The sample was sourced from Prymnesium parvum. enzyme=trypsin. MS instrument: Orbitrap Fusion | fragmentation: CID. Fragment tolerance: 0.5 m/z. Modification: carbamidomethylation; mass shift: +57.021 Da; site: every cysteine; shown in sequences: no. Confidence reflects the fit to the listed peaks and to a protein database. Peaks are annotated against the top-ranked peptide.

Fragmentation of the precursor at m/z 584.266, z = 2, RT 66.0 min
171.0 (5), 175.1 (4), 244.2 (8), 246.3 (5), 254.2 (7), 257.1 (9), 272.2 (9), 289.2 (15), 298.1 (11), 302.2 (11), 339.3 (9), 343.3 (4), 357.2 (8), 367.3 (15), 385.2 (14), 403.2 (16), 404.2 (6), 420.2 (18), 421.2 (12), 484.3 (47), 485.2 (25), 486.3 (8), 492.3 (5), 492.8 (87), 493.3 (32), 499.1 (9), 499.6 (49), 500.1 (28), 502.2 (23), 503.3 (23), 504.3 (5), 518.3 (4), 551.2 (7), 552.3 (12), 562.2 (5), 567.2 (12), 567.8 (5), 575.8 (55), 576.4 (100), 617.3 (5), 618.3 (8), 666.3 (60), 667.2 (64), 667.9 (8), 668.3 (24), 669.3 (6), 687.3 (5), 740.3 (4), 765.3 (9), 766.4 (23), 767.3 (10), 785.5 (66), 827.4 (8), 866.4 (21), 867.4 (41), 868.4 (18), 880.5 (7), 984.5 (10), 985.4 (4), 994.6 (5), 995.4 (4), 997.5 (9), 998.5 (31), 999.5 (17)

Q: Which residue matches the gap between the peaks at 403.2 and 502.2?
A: gap=99.0; residue=valine (V); residue mass=99.1

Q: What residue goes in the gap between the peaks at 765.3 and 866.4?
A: Gap: 101.1 | Match: threonine (T) | Residue mass: 101.0

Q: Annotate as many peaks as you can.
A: b2 (171.0); y1 (175.1); y2-17 (272.2); y2 (289.2); b3 (302.2); b4-18 (385.2); b4 (403.2); b4 iso1 (404.2); y3 (420.2); b5-18 (484.3); y8^2+ (499.6); b5 (502.2); y4 (551.2); b6 (617.3); y5 (666.3); y6 (765.3); y7 (866.4); y8 (997.5)

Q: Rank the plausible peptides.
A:
1. AVMTVDMMNR - confident, 99%

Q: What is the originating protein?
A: Uncharacterized protein (AB1Y20_020104, A0AB34JWF3), residues 146 to 155.